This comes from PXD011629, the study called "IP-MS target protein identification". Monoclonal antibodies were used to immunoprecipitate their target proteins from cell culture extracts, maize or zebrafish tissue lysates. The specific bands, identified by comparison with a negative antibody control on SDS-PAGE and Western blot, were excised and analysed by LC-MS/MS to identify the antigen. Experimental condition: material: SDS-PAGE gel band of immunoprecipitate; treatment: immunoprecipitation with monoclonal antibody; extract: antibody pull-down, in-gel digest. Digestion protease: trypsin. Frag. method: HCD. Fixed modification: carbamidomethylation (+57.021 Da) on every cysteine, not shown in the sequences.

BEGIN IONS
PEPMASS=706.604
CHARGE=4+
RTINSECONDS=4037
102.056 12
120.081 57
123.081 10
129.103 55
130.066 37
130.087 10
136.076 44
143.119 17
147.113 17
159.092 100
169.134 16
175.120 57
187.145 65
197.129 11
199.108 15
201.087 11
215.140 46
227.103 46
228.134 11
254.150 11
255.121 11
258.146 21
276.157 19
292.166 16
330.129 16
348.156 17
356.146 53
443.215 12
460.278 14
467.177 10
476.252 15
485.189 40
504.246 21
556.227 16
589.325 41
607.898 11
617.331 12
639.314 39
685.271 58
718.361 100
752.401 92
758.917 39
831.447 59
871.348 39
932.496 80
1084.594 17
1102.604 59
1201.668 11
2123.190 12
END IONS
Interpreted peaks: 147.11 (y1) | 276.16 (y2) | 460.28 (y4) | 589.33 (y5) | 718.36 (y6) | 831.45 (y7) | 932.50 (y8) | 1102.60 (y10) | 1201.67 (y11) | 292.17 (b2) | 639.31 (b5) | 752.40 (b6) | 129.10 (y1-H2O) | 130.09 (y1-NH3) | 258.15 (y2-H2O) | 130.07 (y2-NH3++) | 1084.59 (y10-H2O) | 187.15 (int. LT-CO) | 197.13 (int. LT-H2O) | 199.11 (int. PE-CO) | 201.09 (int. EA) | 215.14 (int. LT) | 227.10 (int. PE) | 330.13 (int. EEA) | 348.16 (int. EFA) | 356.15 (int. PEE) | 443.22 (int. LEEA) | 476.25 (int. KEFA) | 485.19 (int. PEEE) | 556.23 (int. PEEEA) | 685.27 (int. PEEEAE) | 102.06 (imm. E) | 120.08 (imm. F) | 136.08 (imm. Y) | 159.09 (imm. W)
Match: YKEFAIPEEEAEWVGLTLEEAIEK
Estimated probability: 0.99
Modified residues: none
Chemical formula: C130H195N27O43
Taxon: Homo sapiens
Neutral mass: 2822.387 Da
Order not fixed by the main ion series: Y1-K2, E3-A5, P7-W13, G15-L16, A21-I22